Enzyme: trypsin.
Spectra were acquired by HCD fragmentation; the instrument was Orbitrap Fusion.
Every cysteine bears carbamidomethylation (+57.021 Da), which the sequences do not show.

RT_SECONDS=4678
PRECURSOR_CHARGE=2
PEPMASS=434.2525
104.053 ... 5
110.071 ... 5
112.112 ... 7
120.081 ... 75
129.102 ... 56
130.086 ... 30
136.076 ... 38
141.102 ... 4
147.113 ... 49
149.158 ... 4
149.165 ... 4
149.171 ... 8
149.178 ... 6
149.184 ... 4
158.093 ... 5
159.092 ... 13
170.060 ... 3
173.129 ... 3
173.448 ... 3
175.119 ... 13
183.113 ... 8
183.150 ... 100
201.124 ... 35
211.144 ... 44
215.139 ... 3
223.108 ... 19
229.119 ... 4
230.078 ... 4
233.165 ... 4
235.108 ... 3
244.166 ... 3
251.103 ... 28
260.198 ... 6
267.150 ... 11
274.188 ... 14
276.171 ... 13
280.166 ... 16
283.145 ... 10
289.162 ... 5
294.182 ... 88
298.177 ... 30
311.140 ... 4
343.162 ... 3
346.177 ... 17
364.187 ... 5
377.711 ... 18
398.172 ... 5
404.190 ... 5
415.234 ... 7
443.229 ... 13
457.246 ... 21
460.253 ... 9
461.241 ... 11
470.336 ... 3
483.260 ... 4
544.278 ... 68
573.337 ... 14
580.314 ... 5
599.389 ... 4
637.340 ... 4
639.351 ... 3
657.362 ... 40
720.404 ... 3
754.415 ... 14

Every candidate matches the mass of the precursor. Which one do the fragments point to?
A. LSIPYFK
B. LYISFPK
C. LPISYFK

LPISYFK, labeled C. The counts of b and y ions that match are 6 for A, 4 for B and 8 for C.

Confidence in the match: 99%
Interpreted peaks: a2 183.150, y2 294.182, F immonium 120.081, y4 544.278, y1-H2O 129.102, y1 147.113, b2 211.144, y5 657.362, Y immonium 136.076, internal IS 201.124, y1-NH3 130.086, internal PIS 298.177, internal SY 251.103, y3 457.246, internal SY-CO 223.108, y6²⁺ 377.711, internal ISY-H2O 346.177, internal PIS-H2O 280.166, y6 754.415, y2-H2O 276.171, internal PISY 461.241, internal YF-CO 283.145, internal IS-H2O 183.113, internal ISY 364.187, internal SYF 398.172, internal YF 311.140, y5-H2O 639.351, internal IS-CO 173.129